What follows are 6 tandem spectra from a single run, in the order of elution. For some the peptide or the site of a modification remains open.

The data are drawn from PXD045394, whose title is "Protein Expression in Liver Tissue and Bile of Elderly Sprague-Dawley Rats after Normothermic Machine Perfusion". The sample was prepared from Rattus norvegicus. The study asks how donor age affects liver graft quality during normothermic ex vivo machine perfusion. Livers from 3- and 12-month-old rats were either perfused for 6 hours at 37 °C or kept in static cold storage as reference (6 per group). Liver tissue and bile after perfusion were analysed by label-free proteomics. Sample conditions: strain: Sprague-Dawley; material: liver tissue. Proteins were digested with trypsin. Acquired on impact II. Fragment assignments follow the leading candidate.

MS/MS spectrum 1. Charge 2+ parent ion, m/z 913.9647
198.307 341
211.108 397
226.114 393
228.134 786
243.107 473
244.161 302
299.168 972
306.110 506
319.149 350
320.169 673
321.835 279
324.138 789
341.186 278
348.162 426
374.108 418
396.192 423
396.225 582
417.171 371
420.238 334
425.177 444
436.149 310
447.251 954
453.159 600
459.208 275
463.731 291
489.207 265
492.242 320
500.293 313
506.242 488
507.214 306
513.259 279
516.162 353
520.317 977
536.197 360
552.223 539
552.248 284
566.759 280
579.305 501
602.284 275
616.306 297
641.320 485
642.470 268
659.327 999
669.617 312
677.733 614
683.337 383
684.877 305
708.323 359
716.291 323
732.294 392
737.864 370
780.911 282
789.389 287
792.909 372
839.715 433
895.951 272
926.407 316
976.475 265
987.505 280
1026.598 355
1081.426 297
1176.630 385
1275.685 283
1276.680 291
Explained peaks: y4 at 447.251 | y6 +PD at 659.327 | y11 at 1176.630 | y12 +V at 1275.685 | b5 at 552.248 | b7 +VG at 708.323 | y6-H2O at 641.320 | b8-H2O at 789.389 | y12 13C at 1276.680
Plausible peptides:
#1 EGHEVVGVFTIPDKDGK	highly likely

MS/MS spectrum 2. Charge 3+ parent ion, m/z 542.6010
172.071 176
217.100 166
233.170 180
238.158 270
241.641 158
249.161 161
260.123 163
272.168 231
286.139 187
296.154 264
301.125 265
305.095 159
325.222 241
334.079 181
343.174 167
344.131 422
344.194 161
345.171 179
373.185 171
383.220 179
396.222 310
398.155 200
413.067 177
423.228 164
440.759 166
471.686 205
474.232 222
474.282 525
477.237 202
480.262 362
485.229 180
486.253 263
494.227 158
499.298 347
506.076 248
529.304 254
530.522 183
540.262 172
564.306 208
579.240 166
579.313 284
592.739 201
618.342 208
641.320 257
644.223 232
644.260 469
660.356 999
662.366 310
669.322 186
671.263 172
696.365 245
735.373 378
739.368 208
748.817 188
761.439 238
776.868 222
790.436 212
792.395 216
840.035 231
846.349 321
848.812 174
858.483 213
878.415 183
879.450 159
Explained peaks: y2 +PR at 272.168 | y4 +QV at 499.298 | y5 +Y at 662.366 | y6 +V at 761.439 | y4-NH3^2 at 241.641
Plausible peptides:
#1 DMETIGFAVYQVPR	highly likely

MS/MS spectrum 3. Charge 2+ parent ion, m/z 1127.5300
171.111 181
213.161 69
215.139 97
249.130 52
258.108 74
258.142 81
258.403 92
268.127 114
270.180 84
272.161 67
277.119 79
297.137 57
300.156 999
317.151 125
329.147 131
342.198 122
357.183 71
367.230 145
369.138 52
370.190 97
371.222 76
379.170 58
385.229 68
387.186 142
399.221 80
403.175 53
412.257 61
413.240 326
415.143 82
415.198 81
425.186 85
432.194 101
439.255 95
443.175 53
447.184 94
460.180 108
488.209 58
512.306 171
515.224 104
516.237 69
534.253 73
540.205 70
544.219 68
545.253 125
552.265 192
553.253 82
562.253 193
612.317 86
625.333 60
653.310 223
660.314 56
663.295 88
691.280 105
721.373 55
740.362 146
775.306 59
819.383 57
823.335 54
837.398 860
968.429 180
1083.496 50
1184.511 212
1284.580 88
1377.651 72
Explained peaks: y4 at 552.265 | y5 +T at 653.310 | y7 +PS at 837.398 | y8 +M at 968.429 | y10 +TD at 1184.511 | b2 +AV at 171.111 | b3 +E at 300.156 | b4 +I at 413.240 | b5 +V at 512.306 | y2-H2O at 258.142 | y3-H2O at 387.186 | y4-H2O at 534.253 | y7-H2O at 819.383 | y19-NH3^2 at 1083.496 | a3 at 272.161 | int IV at 213.161 | int QE at 258.108 | int FE at 277.119 | int AQE at 329.147 | int IVAQ at 412.257 | int PSTFE at 562.253
Plausible peptides:
#1 AVEIVAQEMVTDMPSTFEEK	highly likely

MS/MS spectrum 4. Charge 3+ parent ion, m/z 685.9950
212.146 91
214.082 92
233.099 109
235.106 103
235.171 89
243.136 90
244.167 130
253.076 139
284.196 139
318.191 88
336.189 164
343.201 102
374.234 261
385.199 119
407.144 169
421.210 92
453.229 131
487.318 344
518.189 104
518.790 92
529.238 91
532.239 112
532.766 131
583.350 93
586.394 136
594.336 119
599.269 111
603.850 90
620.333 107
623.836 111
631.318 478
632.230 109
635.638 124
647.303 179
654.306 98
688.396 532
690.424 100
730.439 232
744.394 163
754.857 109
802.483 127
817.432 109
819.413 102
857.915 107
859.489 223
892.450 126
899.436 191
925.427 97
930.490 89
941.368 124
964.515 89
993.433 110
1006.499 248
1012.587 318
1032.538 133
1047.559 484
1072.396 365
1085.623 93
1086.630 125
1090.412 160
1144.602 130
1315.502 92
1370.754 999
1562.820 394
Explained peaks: y4 at 532.239 | y5 +V at 631.318 | y6 +L at 744.394 | y8 +DF at 1006.499 | y12 at 1562.820 | y13^2 +A at 817.432
Plausible peptides:
#1 DGSYAWEIKDFLVNQDR	highly likely

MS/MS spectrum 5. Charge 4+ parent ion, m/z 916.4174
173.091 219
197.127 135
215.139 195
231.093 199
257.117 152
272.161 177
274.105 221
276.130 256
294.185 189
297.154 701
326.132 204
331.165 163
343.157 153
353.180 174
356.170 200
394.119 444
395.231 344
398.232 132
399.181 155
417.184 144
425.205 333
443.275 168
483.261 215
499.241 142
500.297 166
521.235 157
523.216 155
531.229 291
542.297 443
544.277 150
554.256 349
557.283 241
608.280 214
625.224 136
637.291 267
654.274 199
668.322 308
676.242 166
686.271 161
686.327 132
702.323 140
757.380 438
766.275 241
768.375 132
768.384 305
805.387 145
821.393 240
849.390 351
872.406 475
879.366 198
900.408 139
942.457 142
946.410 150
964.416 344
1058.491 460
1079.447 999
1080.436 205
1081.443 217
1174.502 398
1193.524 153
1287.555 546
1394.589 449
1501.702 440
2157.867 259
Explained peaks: y2 +FK at 294.185 | y3 +T at 395.231 | y4 +F at 542.297 | y6 +SQ at 757.380 | y7 +D at 872.406 | y8 +W at 1058.491 | y10 +ND at 1287.555 | y12 +TL at 1501.702 | b5 at 557.283 | b6 +E at 686.327 | b7 +Y at 849.390 | b7^2 at 425.205 | b8 +D at 964.416 | b9 +D at 1079.447 | b12 +LSD at 1394.589 | y8-NH3^2 at 521.235 | b6-H2O at 668.322 | b8-H2O at 946.410 | b9-H2O^2 at 531.229 | b10-H2O at 1174.502 | a2 at 173.091 | int LT-H2O at 197.127 | int LT at 215.139 | int PAQ at 297.154 | int LND at 343.157 | int PAQQE at 554.256
Plausible peptides:
#1 EALKDEYDDLSDLTPAQQETLNDWDSQFTFK	highly likely

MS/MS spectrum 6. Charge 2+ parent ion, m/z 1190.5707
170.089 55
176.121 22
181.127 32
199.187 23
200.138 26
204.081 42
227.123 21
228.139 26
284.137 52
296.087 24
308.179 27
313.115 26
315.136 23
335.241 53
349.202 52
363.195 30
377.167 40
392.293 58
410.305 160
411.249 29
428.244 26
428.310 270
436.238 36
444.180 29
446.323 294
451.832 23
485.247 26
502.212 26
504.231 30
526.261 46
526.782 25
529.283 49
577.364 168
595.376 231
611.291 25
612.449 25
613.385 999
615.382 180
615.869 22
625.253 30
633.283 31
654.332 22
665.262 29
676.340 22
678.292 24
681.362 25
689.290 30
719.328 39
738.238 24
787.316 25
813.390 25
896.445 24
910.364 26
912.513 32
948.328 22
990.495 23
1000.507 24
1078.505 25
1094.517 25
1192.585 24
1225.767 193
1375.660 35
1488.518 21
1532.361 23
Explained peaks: y4 at 529.283 | y8 at 1000.507 | y11 +DFI at 1375.660 | b18-H2O^2 at 1094.517 | a2 at 200.138
Plausible peptides:
#1 NIPEWDHLDFIWGLDAPWR	about even